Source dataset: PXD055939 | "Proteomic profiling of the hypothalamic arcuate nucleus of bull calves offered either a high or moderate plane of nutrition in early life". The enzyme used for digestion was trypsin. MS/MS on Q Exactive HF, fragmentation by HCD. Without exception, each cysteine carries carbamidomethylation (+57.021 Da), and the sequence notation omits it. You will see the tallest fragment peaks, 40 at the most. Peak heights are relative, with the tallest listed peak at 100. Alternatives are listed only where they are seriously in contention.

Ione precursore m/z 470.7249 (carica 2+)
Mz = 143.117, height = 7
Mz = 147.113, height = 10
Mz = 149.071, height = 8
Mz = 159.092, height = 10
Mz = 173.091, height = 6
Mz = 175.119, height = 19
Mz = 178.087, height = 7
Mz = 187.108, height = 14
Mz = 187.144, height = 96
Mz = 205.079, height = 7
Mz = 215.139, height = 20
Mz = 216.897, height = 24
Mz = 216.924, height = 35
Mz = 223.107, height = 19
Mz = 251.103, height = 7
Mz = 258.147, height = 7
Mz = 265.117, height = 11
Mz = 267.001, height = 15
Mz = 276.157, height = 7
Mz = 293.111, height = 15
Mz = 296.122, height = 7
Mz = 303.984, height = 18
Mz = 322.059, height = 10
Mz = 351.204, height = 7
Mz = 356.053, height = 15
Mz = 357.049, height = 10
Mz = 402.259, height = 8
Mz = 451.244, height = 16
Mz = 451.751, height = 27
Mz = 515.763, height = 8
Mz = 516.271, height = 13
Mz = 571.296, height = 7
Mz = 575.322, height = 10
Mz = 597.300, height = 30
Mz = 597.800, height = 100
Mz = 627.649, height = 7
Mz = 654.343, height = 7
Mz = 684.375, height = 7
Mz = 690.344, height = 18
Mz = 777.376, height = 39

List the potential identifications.
1. YSDLWEK (near certain)

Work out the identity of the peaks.
147.113 -> y(1); 159.092 -> imm(W); 223.107 -> a(2); 251.103 -> b(2); 258.147 -> y(2)-H2O; 276.157 -> y(2); 575.322 -> y(4); 690.344 -> y(5); 777.376 -> y(6)

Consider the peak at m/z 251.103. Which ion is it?
The ion b(2) gives the peak at m/z 251.103; it corresponds to the first 2 residues (YS), charge 1+.